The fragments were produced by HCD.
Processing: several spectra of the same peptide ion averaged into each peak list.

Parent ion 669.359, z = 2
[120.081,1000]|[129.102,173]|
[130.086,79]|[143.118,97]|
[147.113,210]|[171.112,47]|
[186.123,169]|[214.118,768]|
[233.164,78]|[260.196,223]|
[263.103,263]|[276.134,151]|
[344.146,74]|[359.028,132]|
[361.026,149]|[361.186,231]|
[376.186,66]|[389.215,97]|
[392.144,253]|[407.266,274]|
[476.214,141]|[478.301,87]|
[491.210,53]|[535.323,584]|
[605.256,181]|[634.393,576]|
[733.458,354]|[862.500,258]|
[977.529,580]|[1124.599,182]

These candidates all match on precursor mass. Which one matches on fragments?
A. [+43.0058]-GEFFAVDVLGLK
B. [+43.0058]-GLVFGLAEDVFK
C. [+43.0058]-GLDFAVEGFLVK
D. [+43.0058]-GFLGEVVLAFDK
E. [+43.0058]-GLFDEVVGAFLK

The answer is E. b and y ions matched to peaks: 2 for A, 3 for B, 5 for C, 3 for D and 14 for E.

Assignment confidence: very high, 99%
Fragment annotation:
120.081  Imm-F
129.102  y(1)-18
130.086  y(1)-17
147.113  y(1)
186.123  a(2)
214.118  b(2)
260.196  y(2)
263.103  internal-FD
276.134  internal-GAF
344.146  internal-DEV
361.186  b(3)
376.186  internal-LFD
389.215  internal-GAFL
392.144  internal-FDE
407.266  y(3)
476.214  b(4)
478.301  y(4)
491.210  internal-FDEV
535.323  y(5)
605.256  b(5)
634.393  y(6)
733.458  y(7)
862.500  y(8)
977.529  y(9)
1124.599  y(10)